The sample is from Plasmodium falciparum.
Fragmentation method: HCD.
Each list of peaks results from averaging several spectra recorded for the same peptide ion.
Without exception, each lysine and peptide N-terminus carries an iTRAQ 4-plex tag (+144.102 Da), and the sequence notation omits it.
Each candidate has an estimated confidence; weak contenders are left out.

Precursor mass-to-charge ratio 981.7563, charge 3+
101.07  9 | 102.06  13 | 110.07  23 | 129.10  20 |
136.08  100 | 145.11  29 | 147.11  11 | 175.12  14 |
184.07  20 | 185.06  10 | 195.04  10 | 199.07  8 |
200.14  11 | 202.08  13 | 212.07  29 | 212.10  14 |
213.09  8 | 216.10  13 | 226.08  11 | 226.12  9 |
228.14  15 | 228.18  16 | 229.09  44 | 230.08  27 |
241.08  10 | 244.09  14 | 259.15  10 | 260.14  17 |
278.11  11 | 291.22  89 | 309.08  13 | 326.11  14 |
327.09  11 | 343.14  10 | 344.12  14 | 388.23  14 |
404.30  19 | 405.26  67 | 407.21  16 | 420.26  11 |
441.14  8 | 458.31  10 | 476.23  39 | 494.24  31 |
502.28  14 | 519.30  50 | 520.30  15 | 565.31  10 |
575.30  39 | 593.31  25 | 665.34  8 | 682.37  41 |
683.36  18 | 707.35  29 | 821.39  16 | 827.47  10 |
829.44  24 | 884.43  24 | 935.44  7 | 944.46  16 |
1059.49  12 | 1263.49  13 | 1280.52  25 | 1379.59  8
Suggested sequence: DFSVNNNDDDVYNNNDDFYNNK
Chance of being right: 99%
Modified residues: only the fixed ones | Elemental formula: C119[13C]6H175N33[15N]2O48 | Calculated mass: 2942.2471 Da | Intensity explained: 67% | Bond coverage: 16 of 21
Peaks accounted for: immonium Y (136.08); y1 (291.22); y2 (405.26); y3 (519.30); int(NN) (229.09); y4 (682.37); b4-H2O (575.30); b3-H2O (476.23); b3 (494.24); cleaved tag (145.11); b5 (707.35); int(ND) (230.08); b10 (1280.52); b4 (593.31); y5 (829.44); y4 M+1 (683.36); b1 (260.14); y6 (944.46); b6 (821.39); b2 (407.21); y3-NH3 (502.28); y2-NH3 (388.23); int(NND) (344.12); int(ND-CO) (202.08); b10-NH3 (1263.49); y7 (1059.49); int(YN) (278.11); a4 (565.31); int(NNN) (343.14); y4-NH3 (665.34); b11 (1379.59); b7 (935.44)